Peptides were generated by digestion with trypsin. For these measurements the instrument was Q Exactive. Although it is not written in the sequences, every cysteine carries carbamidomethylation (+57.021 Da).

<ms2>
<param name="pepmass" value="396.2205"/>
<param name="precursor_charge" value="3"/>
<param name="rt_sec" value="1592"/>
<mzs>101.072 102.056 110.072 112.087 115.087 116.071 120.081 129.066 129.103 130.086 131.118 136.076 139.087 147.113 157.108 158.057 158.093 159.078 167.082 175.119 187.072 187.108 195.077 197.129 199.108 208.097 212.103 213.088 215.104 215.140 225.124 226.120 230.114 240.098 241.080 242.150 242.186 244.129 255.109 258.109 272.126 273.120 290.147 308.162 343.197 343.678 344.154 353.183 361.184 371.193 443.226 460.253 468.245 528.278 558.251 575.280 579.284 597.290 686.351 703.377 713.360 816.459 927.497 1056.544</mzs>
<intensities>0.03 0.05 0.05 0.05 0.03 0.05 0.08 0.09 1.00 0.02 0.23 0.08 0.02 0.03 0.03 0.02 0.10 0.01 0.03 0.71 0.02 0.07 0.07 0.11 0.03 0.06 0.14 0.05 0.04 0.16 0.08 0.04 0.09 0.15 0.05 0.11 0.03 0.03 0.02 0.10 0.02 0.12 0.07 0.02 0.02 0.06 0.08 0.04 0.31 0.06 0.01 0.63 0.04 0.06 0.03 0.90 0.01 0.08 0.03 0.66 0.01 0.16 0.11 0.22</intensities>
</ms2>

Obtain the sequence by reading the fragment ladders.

With a charge of 3+, the precursor at m/z 396.2205 amounts to 1185.640 Da as a neutral molecule.

Reading from the C-terminal end, the y series starts at water plus a proton (19.018):
y1 175.119: +156.101 = R
y2 290.147: +115.028 = D
y3 361.184: +71.037 = A
y4 460.253: +99.069 = V
y5 575.280: +115.027 = D
y6 703.377: +128.097 = K
y7 816.459: +113.082 = L/I
From the last y ion to the intact peptide (MH+): 370.19 = a stretch of undetermined residues

b fragments, read from the N-terminus, starting with one proton (1.007):
b2 242.150: +241.143 = possibly L/I + Q
b3 371.193: +129.043 = E

Together the steps give <gap 241.143>ELKDVADR, with each open stretch written as its mass. Any L could be I.

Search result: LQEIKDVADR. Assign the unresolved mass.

- LQ: calculated 241.143, observed 241.143
Calculated mass 1185.635 Da; observed 1185.640 Da.

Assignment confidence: 0.99
Annotated peaks:
immonium Q: 101.072
immonium E: 102.056
immonium R-17: 112.087
y1-18: 157.108
y1-17: 158.093
int. AD-28: 159.078
y1: 175.119
int. AD: 187.072
int. DV-28: 187.108
int. DV: 215.104
b2-17: 225.124
int. QE-28: 230.114
int. QE-18: 240.098
b2: 242.150
int. IK: 242.186
int. KD: 244.129
int. QE: 258.109
y2-17: 273.120
y2: 290.147
a3: 343.197
y6-17^2: 343.678
y3-17: 344.154
b3-18: 353.183
y3: 361.184
b3: 371.193
y4-17: 443.226
y4: 460.253
y9-18^2: 528.278
y5-17: 558.251
y5: 575.280
y6-17: 686.351
y6: 703.377
y7: 816.459
y8-18: 927.497
y9-17: 1056.544